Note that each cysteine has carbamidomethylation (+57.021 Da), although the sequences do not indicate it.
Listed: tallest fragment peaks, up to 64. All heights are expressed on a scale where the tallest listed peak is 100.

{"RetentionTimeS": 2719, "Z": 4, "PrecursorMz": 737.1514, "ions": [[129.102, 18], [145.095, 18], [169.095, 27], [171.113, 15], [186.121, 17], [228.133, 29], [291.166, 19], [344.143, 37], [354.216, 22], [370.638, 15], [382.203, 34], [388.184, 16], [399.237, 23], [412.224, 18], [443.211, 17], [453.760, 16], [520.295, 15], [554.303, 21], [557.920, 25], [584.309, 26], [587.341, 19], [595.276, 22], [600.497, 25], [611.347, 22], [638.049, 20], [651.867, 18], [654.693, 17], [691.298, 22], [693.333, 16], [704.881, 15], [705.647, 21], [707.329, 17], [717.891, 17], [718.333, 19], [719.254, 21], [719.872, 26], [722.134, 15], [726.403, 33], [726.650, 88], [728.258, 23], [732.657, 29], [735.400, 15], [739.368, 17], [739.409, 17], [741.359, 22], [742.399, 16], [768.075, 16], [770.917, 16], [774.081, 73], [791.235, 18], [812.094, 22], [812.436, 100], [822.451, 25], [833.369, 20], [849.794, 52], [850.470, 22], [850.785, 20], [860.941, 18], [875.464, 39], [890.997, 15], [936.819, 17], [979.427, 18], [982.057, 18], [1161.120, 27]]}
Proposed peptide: GGLK(+43.01)LNPNFLVDFGKEPLGPALAHELR
Estimated probability: 40%
Close rivals: other (60%)
Ions assigned:
b3: 228.133
b4-NH3: 382.203
b4: 399.237
y8(2+): 453.760
y4: 554.303
y11(2+): 587.341
y12(2+): 651.867
y18(3+): 654.693
precursor-H2O(4+): 732.657
y21(3+): 774.081
y22(3+): 812.094
b15(2+): 822.451
y23(3+): 849.794
y16(2+): 875.464
b22(2+): 1161.120

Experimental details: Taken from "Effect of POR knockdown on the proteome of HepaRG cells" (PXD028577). Material from Homo sapiens was analysed. Proteomic effects of CRISPR/Cas9-mediated POR knockdown in the human hepatic cell line HepaRG were studied. Two independent POR knockdown lines were compared with a vector control line using label-free LC-MS/MS, with three biological replicates each. Recorded for this sample: strain: HepaRG; material: differentiated HepaRG cells; genotype: vector control. Protease used: trypsin. The instrument in this experiment was 6550 iFunnel Q-TOF LC/MS.